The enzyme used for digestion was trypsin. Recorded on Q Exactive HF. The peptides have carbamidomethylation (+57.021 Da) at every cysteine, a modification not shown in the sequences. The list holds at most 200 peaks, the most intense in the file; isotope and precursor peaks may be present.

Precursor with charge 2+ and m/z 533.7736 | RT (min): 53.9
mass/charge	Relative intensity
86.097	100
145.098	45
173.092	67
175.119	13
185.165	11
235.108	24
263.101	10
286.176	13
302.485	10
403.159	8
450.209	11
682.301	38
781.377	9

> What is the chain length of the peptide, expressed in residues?
Its length is 10 residues.

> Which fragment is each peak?
y1 +R 175.119; y4 +SMG 450.209; y6 +TM 682.301; y7 +V 781.377; b2 +TA 173.092; b3 +L 286.176; a2 145.098; immonium L/I 86.097

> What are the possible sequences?
1) TALVTMSMGR (prob. 0.99)

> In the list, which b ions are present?
b2 and b3.

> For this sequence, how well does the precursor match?
Calc. m/z 533.7728, error +1.5 ppm.

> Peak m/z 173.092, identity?
That's b2 at m/z 173.092, in other words the first 2 residues (TA), charge 1+.